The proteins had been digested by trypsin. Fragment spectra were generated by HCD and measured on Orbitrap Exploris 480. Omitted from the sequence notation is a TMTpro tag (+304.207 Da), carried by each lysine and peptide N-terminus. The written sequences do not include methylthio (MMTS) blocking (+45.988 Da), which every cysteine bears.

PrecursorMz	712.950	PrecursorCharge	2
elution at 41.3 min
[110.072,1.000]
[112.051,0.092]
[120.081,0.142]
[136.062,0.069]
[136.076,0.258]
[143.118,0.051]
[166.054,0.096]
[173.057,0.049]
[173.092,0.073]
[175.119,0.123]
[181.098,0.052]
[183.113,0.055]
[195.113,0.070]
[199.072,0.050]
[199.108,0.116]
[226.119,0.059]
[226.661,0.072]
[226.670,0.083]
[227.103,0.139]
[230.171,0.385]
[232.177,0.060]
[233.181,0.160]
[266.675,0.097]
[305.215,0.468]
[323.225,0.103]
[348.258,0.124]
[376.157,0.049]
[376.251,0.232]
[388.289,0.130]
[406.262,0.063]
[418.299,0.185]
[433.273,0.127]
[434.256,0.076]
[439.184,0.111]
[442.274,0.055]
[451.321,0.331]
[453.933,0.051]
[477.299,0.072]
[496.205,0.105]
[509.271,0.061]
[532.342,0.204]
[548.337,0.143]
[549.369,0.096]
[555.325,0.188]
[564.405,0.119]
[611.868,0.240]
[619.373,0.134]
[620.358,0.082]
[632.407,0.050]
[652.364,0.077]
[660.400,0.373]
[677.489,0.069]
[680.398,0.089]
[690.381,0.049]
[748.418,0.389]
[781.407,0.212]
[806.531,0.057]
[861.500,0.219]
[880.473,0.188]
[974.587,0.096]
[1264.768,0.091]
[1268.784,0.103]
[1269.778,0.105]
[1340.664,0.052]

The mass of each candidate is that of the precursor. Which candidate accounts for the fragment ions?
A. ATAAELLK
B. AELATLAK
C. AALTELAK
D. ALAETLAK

A, ATAAELLK. The b and y ions that match come to 11 for A, 3 for B, 4 for C and 4 for D.

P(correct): 0.99
Explained peaks: 451.32 (y1+), 564.41 (y2+), 677.49 (y3+), 806.53 (y4+), 376.25 (b1+), 477.30 (b2+), 548.34 (b3+), 619.37 (b4+), 748.42 (b5+), 861.50 (b6+), 974.59 (b7+), 348.26 (a1+), 305.22 (intact tag)